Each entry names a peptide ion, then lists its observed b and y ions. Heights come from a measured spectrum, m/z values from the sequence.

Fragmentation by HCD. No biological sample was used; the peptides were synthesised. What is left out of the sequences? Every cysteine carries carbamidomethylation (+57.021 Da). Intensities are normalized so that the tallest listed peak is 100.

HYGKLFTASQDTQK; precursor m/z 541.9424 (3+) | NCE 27
147.113: 34 [y1]; 275.171: 8 [y2]; 300.169: 15 [b5^2+]; 301.130: 51 [b2]
353.672: 4 [y6^2+]; 358.151: 2 [b3]; 373.703: 40 [b6^2+]; 376.219: 43 [y3]
424.227: 14 [b7^2+]; 439.714: 6 [y8^2+]; 459.745: 19 [b8^2+]; 486.246: 18 [b4]
491.246: 21 [y4]; 503.261: 7 [b9^2+]; 513.249: 11 [y9^2+]; 567.291: 8 [b10^2+]
599.330: 14 [b5]; 619.305: 21 [y5]; 624.804: 63 [b11^2+]; 633.838: 3 [y11^2+]
662.349: 46 [y12^2+]; 675.328: 15 [b12^2+]; 706.337: 95 [y6]; 739.357: 15 [b13^2+]
743.880: 62 [y13^2+]; 746.398: 14 [b6]; 777.374: 100 [y7]; 847.446: 4 [b7]
878.421: 70 [y8]; 918.483: 4 [b8]; 1025.490: 21 [y9]; 1138.574: 6 [y10]

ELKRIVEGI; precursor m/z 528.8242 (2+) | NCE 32
132.102: 85 [y1]; 189.123: 95 [y2]; 243.134: 11 [b2]; 318.166: 18 [y3]
370.245: 6 [b6^2+]; 371.229: 2 [b3]; 407.761: 27 [y7^2+]; 434.766: 12 [b7^2+]
463.277: 54 [b8^2+]; 464.303: 46 [y8^2+]; 527.330: 27 [b4]; 530.318: 2 [y5]
640.414: 22 [b5]; 686.420: 47 [y6]; 739.482: 66 [b6]; 814.515: 100 [y7]
868.525: 57 [b7]; 925.547: 55 [b8]; 927.599: 8 [y8]

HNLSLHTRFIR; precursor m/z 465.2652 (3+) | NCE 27
175.119: 6 [y1]; 252.109: 13 [b2]; 288.203: 1 [y2]; 346.714: 1 [y5^2+]
351.688: 1 [b6^2+]; 365.193: 2 [b3]; 415.243: 1 [y6^2+]; 435.271: 1 [y3]
471.785: 2 [y7^2+]; 480.262: 1 [b8^2+]; 515.301: 10 [y8^2+]; 553.796: 2 [b9^2+]
565.309: 1 [b5]; 571.843: 44 [y9^2+]; 610.338: 2 [b10^2+]; 628.865: 100 [y10^2+]
692.420: 1 [y5]

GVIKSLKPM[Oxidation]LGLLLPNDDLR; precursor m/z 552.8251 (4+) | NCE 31
157.097: 6 [b2]; 175.119: 8 [y1]; 270.181: 7 [b3]; 288.203: 40 [y2]
365.180: 100 [y6^2+]; 398.276: 3 [b4]; 403.230: 7 [y3]; 485.308: 4 [b5]
518.257: 13 [y4]; 534.806: 2 [y9^2+]; 570.844: 3 [b11^2+]; 598.392: 12 [b6]
627.386: 32 [b12^2+]; 632.300: 36 [y5]; 683.928: 44 [b13^2+]; 726.487: 12 [b7]
729.353: 99 [y6]; 740.470: 7 [b14^2+]

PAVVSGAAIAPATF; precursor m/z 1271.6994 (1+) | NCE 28
169.097: 6 [b2]; 267.134: 3 [y2]; 268.166: 20 [b3]; 338.171: 1 [y3]
367.234: 31 [b4]; 435.224: 22 [y4]; 454.266: 13 [b5]; 506.261: 12 [y5]
511.287: 8 [b6]; 582.325: 36 [b7]; 619.345: 1 [y6]; 653.362: 100 [b8]
690.382: 1 [y7]; 761.419: 1 [y8]; 766.446: 53 [b9]; 818.441: 1 [y9]
837.483: 52 [b10]; 905.473: 1 [y10]; 934.536: 2 [b11]; 1004.541: 1 [y11]
1005.573: 2 [b12]; 1106.620: 2 [b13]

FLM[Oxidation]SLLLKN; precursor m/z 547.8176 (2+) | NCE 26
133.061: 10 [y1]; 261.156: 66 [y2]; 261.160: 66 [b2]; 374.240: 16 [y3]
408.195: 18 [b3]; 417.741: 13 [y7^2+]; 474.283: 16 [y8^2+]; 481.791: 2 [b8^2+]
487.324: 15 [y4]; 495.227: 5 [b4]; 600.408: 6 [y5]; 608.311: 9 [b5]
687.440: 39 [y6]; 721.395: 20 [b6]; 834.475: 100 [y7]; 834.479: 100 [b7]
947.559: 10 [y8]; 962.574: 2 [b8]

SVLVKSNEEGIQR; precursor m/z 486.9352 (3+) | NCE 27
175.119: 4 [y1]; 187.108: 27 [b2]; 300.192: 5 [b3]; 303.178: 4 [y2]
473.283: 16 [y4]; 522.272: 5 [b10^2+]; 530.773: 41 [y9^2+]; 580.307: 35 [y10^2+]
602.326: 8 [y5]; 636.849: 100 [y11^2+]; 686.383: 1 [y12^2+]; 731.368: 3 [y6]
845.411: 6 [y7]; 932.443: 25 [y8]; 1060.538: 9 [y9]

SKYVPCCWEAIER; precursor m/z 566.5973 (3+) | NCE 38
175.119: 92 [y1]; 216.134: 34 [b2]; 304.162: 26 [y2]; 379.198: 34 [b3]
417.246: 24 [y3]; 478.266: 65 [b4]; 488.283: 100 [y4]; 610.763: 6 [y9^2+]
617.325: 87 [y5]; 803.405: 68 [y6]; 963.435: 51 [y7]; 1123.466: 26 [y8]

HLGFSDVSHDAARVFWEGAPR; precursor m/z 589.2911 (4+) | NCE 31
175.119: 10 [y1]; 251.150: 77 [b2]; 272.172: 13 [y2]; 308.172: 3 [b3]
329.153: 1 [b6^2+]; 400.230: 26 [y4]; 422.203: 2 [b8^2+]; 455.240: 8 [b4]
465.225: 3 [b13^3+]; 490.733: 3 [b9^2+]; 498.248: 3 [b14^3+]; 504.588: 54 [y13^3+]
529.273: 14 [y5]; 533.599: 29 [y14^3+]; 542.272: 3 [b5]; 547.271: 4 [b15^3+]
548.246: 9 [b10^2+]; 559.299: 3 [y9^2+]; 566.622: 21 [y15^3+]; 583.765: 2 [b11^2+]
594.817: 11 [y10^2+]; 604.964: 7 [y16^3+]; 630.336: 54 [y11^2+]; 633.975: 20 [y17^3+]
652.311: 4 [b17^3+]; 657.299: 46 [b6]; 682.998: 14 [y18^3+]; 687.849: 100 [y12^2+]
697.334: 1 [b13^2+]; 702.005: 86 [y19^3+]; 739.699: 27 [y20^3+]; 756.367: 68 [b7]
756.379: 68 [y13^2+]; 799.895: 68 [y14^2+]; 820.402: 4 [b15^2+]; 843.400: 12 [b8]
849.429: 17 [y15^2+]; 862.421: 4 [y7]; 906.942: 14 [y16^2+]; 950.458: 32 [y17^2+]
961.489: 4 [y8]; 1023.993: 2 [y18^2+]; 1052.503: 2 [y19^2+]

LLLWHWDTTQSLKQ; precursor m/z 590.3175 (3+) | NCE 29
147.076: 22 [y1]; 227.175: 83 [b2]; 238.147: 1 [y4^2+]; 275.171: 40 [y2]
302.177: 2 [y5^2+]; 332.202: 1 [b5^2+]; 340.259: 6 [b3]; 352.701: 3 [y6^2+]
388.255: 9 [y3]; 403.224: 1 [y7^2+]; 475.287: 25 [y4]; 482.756: 1 [b7^2+]
526.339: 1 [b4]; 533.279: 1 [b8^2+]; 553.777: 1 [y9^2+]; 583.803: 1 [b9^2+]
603.346: 13 [y5]; 622.307: 64 [y10^2+]; 647.833: 1 [b10^2+]; 663.398: 4 [b5]
691.349: 1 [b11^2+]; 704.394: 8 [y6]; 715.347: 30 [y11^2+]; 771.889: 100 [y12^2+]
805.441: 8 [y7]; 828.431: 33 [y13^2+]; 849.477: 1 [b6]; 920.468: 10 [y8]
964.504: 4 [b7]; 1065.552: 3 [b8]; 1106.548: 21 [y9]; 1166.599: 2 [b9]
1243.607: 7 [y10]; 1294.658: 1 [b10]; 1381.690: 3 [b11]; 1429.686: 1 [y11]
1494.774: 1 [b12]

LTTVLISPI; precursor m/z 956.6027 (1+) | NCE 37
215.139: 38 [b2]; 229.155: 100 [y2]; 316.187: 52 [y3]; 415.255: 83 [b4]
429.271: 12 [y4]; 528.339: 22 [b5]

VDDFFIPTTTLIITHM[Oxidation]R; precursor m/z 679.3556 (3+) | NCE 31
175.119: 2 [y1]; 215.103: 27 [b2]; 322.154: 5 [y2]; 330.130: 48 [b3]
337.176: 1 [y5^2+]; 393.718: 1 [y6^2+]; 450.260: 1 [y7^2+]; 459.213: 7 [y3]
477.198: 6 [b4]; 500.784: 1 [y8^2+]; 551.308: 7 [y9^2+]; 560.261: 19 [y4]
601.832: 6 [y10^2+]; 624.266: 6 [b5]; 650.358: 100 [y11^2+]; 673.345: 28 [y5]
706.900: 22 [y12^2+]; 737.350: 2 [b6]; 780.434: 4 [y13^2+]; 786.429: 24 [y6]
853.969: 2 [y14^2+]; 899.513: 10 [y7]; 911.482: 1 [y15^2+]; 968.995: 1 [y16^2+]
1000.561: 10 [y8]; 1101.609: 9 [y9]; 1202.656: 6 [y10]; 1299.709: 37 [y11]
1412.793: 1 [y12]